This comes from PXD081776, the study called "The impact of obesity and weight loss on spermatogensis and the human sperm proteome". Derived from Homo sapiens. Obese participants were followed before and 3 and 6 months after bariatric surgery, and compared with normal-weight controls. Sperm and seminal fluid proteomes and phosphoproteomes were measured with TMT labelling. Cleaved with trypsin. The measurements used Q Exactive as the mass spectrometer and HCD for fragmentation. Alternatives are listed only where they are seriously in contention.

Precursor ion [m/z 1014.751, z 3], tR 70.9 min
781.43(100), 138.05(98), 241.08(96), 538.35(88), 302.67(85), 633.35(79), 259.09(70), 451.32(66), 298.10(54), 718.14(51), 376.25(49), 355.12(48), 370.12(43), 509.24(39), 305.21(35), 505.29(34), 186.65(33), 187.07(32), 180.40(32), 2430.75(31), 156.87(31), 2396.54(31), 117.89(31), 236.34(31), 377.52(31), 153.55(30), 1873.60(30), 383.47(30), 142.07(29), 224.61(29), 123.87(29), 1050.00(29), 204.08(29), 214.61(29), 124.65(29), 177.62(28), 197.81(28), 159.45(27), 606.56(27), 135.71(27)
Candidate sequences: {"[TMTpro]-AEQGS[Phospho]EEEGEGEEEEEEGGESK[TMTpro]": "90%"}
Modifications: a TMTpro tag on the N-terminus, phosphorylation on S5 and a TMTpro tag on K22 | Formula: C106[13C]14H187N26[15N]4O59P | Bond coverage: 6 of 21 | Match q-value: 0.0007 | Source protein: ATP-binding cassette sub-family F member 1 (ABCF1, Q8NE71) | Residues: 224-245
Fragment ions:
781.43(100) = y5+, 138.05(98) = none, 241.08(96) = none, 538.35(88) = y2+, 302.67(85) = none, 633.35(79) = b3+, 259.09(70) = none, 451.32(66) = y1+, 298.10(54) = none, 718.14(51) = none, 376.25(49) = b1+, 355.12(48) = none, 370.12(43) = none, 509.24(39) = none, 305.21(35) = intact tag, 505.29(34) = b2+, 186.65(33) = none, 187.07(32) = none, 180.40(32) = none, 2430.75(31) = none, 156.87(31) = none, 2396.54(31) = none, 117.89(31) = none, 236.34(31) = none, 377.52(31) = none, 153.55(30) = none, 1873.60(30) = none, 383.47(30) = none, 142.07(29) = none, 224.61(29) = none, 123.87(29) = none, 1050.00(29) = none, 204.08(29) = none, 214.61(29) = none, 124.65(29) = none, 177.62(28) = none, 197.81(28) = none, 159.45(27) = none, 606.56(27) = none, 135.71(27) = none